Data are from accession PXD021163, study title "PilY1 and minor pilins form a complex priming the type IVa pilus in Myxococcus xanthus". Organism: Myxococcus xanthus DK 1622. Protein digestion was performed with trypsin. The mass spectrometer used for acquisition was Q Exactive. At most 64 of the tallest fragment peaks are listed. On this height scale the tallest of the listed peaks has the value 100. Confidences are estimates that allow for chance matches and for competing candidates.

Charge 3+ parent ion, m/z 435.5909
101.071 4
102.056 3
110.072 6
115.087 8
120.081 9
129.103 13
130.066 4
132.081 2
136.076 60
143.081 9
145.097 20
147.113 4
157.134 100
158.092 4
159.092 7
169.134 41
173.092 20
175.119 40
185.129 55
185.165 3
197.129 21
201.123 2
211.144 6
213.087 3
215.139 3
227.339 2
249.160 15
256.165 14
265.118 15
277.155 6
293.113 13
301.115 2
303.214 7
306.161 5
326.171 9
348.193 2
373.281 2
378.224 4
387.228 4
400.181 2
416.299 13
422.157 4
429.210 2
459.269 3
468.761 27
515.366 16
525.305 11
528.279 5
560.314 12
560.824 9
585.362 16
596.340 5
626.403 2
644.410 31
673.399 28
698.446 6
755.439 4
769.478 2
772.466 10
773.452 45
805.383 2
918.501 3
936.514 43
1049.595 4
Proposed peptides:
- LAALYEEVLKR	0.99
Elemental formula: C60H101N15O17
Calculated mass: 1303.7500 Da
Precursor error: +0.7 ppm
Explained intensity: 68%
Cleavages seen: 10 of 10
Protein match: Tetratricopeptide repeat protein (MXAN_3438, Q1D6T8)
Neutral mass: 1303.751 Da
Order taken from the database: none
Peak annotations: 102.06 immonium E | 115.09 int. AA-28 | 136.08 immonium Y | 143.08 int. AA | 157.13 a2 | 158.09 y1-17 | 175.12 y1 | 185.13 b2 | 249.16 int. LY-28 | 256.17 b3 | 265.12 int. YE-28 | 277.16 int. LY | 293.11 int. YE | 303.21 y2 | 348.19 int. ALY | 378.22 y6-18^2 | 387.23 y6^2 | 416.30 y3 | 422.16 int. YEE | 468.76 y7^2 | 515.37 y4 | 525.31 y8^2 | 560.82 y9^2 | 596.34 y10^2 | 626.40 y5-18 | 644.41 y5 | 755.44 y6-18 | 773.45 y6 | 918.50 y7-18 | 936.51 y7 | 1049.60 y8